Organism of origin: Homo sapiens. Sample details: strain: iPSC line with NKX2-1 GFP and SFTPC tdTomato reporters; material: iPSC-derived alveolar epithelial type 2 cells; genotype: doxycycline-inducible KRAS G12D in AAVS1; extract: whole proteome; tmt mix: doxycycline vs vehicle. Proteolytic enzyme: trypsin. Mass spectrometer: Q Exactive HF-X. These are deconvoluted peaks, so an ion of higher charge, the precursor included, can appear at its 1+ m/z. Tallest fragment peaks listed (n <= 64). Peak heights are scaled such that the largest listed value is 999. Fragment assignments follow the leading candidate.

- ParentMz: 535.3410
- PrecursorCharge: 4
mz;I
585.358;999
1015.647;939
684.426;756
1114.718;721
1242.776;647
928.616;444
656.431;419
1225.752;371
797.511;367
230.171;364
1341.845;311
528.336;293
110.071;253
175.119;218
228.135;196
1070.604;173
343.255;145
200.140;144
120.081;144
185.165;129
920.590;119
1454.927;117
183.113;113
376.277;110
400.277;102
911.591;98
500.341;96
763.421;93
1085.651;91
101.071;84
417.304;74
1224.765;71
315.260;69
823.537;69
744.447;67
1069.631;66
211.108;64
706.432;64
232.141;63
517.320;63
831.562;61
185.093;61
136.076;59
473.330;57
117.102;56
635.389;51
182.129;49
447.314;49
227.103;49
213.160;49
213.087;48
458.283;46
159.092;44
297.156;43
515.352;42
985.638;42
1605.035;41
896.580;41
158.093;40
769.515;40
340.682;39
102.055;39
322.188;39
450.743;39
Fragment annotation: {"y1": 175.119, "y5": 831.562, "y6": 928.616, "y7": 1015.647, "y8": 1114.718, "y9": 1242.776, "y10": 1341.845, "y11": 1454.927, "b1": 343.255, "b2": 400.277, "b3": 528.336, "b4": 585.358, "b5": 684.426, "b6": 797.511, "b7": 896.580, "y1-NH3": 158.093, "y2-NH3": 515.352, "y6-NH3": 911.591, "y9-H2O": 1224.765, "y9-NH3": 1225.752, "a1": 315.260, "a3": 500.341, "a5": 656.431, "a6": 769.515, "internal SP": 185.093, "internal VL-CO": 185.165, "internal VQ-CO": 200.140, "internal VL": 213.160, "internal VQ": 228.135, "imm Q": 101.071, "whole tag": 230.171}
Candidate sequences: {"[TMT6plex]-LGQGVLVQVSPSLVK[TMT6plex]R": "very high, 99%"}
Monoisotopic mass: 2137.3353 Da | Error: -0.2 ppm | Cleavages seen: 12 of 15 | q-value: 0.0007 | Source protein: Exosome complex component RRP4 (EXOSC2, Q13868) | Protein positions: 166-181 | Taxon: Homo sapiens | Precursor neutral mass: 2137.335 Da